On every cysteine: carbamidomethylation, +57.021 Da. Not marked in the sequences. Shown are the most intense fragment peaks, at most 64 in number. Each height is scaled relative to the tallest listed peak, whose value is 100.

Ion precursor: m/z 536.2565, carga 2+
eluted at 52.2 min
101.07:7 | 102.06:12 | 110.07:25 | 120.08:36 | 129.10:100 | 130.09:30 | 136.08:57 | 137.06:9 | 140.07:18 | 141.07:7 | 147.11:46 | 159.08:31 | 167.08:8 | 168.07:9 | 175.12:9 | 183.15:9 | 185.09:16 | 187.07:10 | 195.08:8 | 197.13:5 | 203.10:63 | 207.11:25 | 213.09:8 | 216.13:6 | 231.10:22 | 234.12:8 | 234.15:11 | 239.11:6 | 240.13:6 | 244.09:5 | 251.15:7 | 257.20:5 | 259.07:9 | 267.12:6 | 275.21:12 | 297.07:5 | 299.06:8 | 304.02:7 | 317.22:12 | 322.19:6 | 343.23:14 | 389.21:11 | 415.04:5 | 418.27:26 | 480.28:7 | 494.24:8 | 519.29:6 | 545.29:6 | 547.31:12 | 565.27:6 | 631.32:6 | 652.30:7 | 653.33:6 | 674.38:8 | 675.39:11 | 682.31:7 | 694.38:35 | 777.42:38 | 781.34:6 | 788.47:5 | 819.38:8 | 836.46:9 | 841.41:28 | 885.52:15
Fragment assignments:
147.11 → y1
317.22 → y3
418.27 → y4
547.31 → y5
694.38 → y6
841.41 → y7
231.10 → b2
129.10 → y1-H2O
130.09 → y1-NH3
777.42 → y7-CH4SO
213.09 → b2-H2O
203.10 → a2
102.06 → immonium E
120.08 → immonium F
Rank 1: TEM[+15.9949]FETGIK
Chance of being right: 0.99
Other contenders: nothing close
PTMs: oxidation on M3
Formula: C46H74N10O17S
Calculated mass: 1070.4954 Da
Mass error: +2.8 ppm
Backbone bonds with an ion: 6 of 8
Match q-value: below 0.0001
Precursor neutral mass: 1070.498 Da

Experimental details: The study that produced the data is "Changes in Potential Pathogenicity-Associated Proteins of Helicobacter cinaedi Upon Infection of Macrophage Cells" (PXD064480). This sample is of Helicobacter cinaedi CCUG 18818 = ATCC BAA-847 origin. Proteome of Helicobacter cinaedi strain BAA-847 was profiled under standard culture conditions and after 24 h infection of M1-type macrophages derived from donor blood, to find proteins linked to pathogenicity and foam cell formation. Experimental condition: strain: ATCC BAA-847. The enzyme used for digestion was trypsin. The instrument in this experiment was Q Exactive HF.